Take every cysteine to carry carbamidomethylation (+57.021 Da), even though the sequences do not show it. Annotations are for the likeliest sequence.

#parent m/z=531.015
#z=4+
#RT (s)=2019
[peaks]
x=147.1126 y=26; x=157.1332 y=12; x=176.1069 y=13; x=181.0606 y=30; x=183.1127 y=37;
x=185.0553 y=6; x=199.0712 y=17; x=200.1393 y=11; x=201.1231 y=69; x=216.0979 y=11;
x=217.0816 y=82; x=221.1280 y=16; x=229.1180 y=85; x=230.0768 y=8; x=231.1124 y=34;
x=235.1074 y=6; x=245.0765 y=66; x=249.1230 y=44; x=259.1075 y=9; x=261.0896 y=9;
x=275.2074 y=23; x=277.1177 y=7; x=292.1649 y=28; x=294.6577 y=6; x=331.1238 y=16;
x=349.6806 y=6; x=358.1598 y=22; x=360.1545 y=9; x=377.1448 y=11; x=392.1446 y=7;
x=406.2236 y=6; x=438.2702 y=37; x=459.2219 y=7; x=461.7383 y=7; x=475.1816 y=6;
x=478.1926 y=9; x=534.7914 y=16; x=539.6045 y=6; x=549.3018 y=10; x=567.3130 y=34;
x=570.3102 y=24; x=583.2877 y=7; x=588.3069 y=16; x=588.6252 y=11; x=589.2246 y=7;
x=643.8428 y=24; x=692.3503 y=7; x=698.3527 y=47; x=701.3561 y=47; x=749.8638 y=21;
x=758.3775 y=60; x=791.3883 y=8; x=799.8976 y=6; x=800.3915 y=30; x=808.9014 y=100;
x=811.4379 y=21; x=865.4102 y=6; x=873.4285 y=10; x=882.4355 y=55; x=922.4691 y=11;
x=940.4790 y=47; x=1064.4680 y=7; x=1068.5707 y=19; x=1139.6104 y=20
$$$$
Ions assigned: y1 (147.1126) | internal-AK (200.1393) | a2 (201.1231) | internal-TN (216.0979) | internal-DE-CO (217.0816) | internal-FT-CO (221.1280) | b2 (229.1180) | internal-ND (230.0768) | internal-FT-H2O (231.1124) | internal-DE (245.0765) | internal-FT (249.1230) | internal-EF-H2O (259.1075) | internal-ME (261.0896) | y2 (275.2074) | internal-EF (277.1177) | internal-YK (292.1649) | internal-TND (331.1238) | y5(2+) (349.6806) | b3 (358.1598) | internal-NDF (377.1448) | internal-DEF (392.1446) | y6(2+) (406.2236) | y3 (438.2702) | y7-H2O(2+) (461.7383) | internal-FTND (478.1926) | y8(2+) (534.7914) | y13(3+) (539.6045) | y4-H2O (549.3018) | y4 (567.3130) | y9(2+) (570.3102) | y14(3+) (588.6252) | y10(2+) (643.8428) | y11-H2O(2+) (692.3503) | y5 (698.3527) | y11(2+) (701.3561) | y12-NH3(2+) (749.8638) | y12(2+) (758.3775) | y13-H2O(2+) (799.8976) | y13-NH3(2+) (800.3915) | y13(2+) (808.9014) | y6 (811.4379) | y14-H2O(2+) (873.4285) | y14(2+) (882.4355) | y7-H2O (922.4691) | y7 (940.4790) | y8 (1068.5707) | y9 (1139.6104)
Hits:
1) LDEFTNDFAKELMEYKK [99%]
Elemental formula: C96H145N21O31S; Matched intensity: 86%; Backbone bonds with an ion: 15 of 16

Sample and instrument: The sample is from Homo sapiens. Sample details: strain: HEK293T; material: cells. Digestion: trypsin. Fragmentation was carried out by HCD.